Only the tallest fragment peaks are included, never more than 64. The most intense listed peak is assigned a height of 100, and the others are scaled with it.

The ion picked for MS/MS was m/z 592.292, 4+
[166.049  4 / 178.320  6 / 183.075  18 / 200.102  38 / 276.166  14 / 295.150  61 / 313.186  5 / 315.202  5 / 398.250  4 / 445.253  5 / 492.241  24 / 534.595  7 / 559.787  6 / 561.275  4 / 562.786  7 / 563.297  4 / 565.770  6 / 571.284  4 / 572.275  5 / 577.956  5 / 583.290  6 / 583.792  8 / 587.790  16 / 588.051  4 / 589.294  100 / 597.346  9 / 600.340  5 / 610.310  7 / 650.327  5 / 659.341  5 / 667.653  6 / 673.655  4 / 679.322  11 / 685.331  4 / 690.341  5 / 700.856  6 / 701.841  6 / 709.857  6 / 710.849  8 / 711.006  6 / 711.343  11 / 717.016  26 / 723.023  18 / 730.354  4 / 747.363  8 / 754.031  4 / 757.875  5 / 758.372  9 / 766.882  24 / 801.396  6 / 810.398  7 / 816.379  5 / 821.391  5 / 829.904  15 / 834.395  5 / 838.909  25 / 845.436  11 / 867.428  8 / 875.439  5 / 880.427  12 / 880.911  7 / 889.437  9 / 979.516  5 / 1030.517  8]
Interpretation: AQIQRPPTSHSNTNSGTPSETR
Est. probability: 0.99
Modified residues: none
Chemical formula: C95H156N34O37
Calculated monoisotopic mass: 2365.1371 Da
Explained intensity: 70%
Observed mass: 2365.139 Da
What each peak is: [(183.075, "b(2)-NH3"), (200.102, "b(2)"), (276.166, "y(2)"), (295.150, "y(5)(2+)"), (313.186, "b(3)"), (398.250, "internal IQR"), (492.241, "y(4)"), (571.284, "y(5)-H2O"), (572.275, "y(5)-NH3"), (587.790, "p-H2O(4+)"), (589.294, "y(5)"), (597.346, "b(5)"), (650.327, "b(12)-H2O(2+)"), (659.341, "b(12)(2+)"), (685.331, "y(19)(3+)"), (690.341, "y(6)"), (700.856, "b(13)-H2O(2+)"), (709.857, "b(13)(2+)"), (723.023, "y(20)(3+)"), (747.363, "y(7)"), (757.875, "b(14)-H2O(2+)"), (758.372, "b(14)-NH3(2+)"), (766.882, "b(14)(2+)"), (801.396, "b(15)-H2O(2+)"), (810.398, "b(15)(2+)"), (816.379, "y(8)-H2O"), (829.904, "b(16)-H2O(2+)"), (834.395, "y(8)"), (838.909, "b(16)(2+)"), (880.427, "b(17)-H2O(2+)"), (880.911, "b(17)-NH3(2+)"), (889.437, "b(17)(2+)"), (979.516, "b(9)")]

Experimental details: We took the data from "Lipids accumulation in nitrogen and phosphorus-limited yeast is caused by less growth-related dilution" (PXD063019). Species listed for the study: Yarrowia lipolytica and Rhodotorula toruloides. Sample conditions: strain: IFO0880; material: cells; method: label-free data-dependent acquisition, Orbitrap Fusion Lumos. The protease used was trypsin. Fragmentation = HCD.